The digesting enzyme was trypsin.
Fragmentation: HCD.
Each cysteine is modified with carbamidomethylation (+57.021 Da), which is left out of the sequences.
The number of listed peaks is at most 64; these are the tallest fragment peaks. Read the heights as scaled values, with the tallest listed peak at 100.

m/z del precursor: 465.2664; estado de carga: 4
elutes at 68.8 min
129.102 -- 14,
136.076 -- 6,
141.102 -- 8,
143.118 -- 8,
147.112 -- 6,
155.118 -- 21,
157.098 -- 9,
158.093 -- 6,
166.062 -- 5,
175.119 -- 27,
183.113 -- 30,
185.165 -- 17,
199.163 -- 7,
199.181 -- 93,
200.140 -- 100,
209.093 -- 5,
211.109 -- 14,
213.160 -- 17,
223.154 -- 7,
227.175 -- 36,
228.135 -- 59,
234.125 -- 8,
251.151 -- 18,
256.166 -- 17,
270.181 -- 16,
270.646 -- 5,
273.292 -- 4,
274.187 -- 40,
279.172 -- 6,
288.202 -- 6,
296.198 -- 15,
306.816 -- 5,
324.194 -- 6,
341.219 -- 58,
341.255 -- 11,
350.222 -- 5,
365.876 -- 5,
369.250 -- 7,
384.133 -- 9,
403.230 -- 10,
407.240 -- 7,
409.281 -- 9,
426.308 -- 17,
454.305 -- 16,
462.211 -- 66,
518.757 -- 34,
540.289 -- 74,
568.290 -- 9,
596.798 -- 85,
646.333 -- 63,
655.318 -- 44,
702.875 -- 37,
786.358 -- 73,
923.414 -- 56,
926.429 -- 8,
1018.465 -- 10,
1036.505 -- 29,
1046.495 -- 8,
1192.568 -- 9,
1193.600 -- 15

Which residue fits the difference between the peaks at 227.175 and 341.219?
That is a gap of 114.044, so it matches asparagine (N) (residue mass 114.043).

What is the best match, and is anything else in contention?
LLNIIVGVLHMDHEVR (prob. 99%)

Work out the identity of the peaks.
internal-VG-CO 129.102, internal-VG 157.098, y1-NH3 158.093, y1 175.119, internal-IV-CO 185.165, a2 199.181, internal-LN-CO 200.140, internal-IV 213.160, internal-LH-CO 223.154, b2 227.175, internal-LN 228.135, internal-LH 251.151, internal-VGV 256.166, internal-IVG 270.181, y4++ 270.646, y2 274.187, b3-NH3 324.194, b3 341.219, internal-IVGV 369.250, internal-HMD 384.133, y3 403.230, internal-GVLH 407.240, a4 426.308, b4 454.305, y7++ 462.211, y8++ 518.757, y4 540.289, y9++ 568.290, y10++ 596.798, y11++ 646.333, y5 655.318, y12++ 702.875, y6 786.358, y7 923.414, y8 1036.505

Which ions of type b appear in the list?
b2, b3 and b4.

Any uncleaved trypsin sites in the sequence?
Count: 0.

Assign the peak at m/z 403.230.
m/z 403.230 is assigned as y3, that is, the last 3 residues (EVR), charge 1+.

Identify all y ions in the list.
y1, y2, y3, y4, y5, y6, y7, y8, y9, y10, y11 and y12.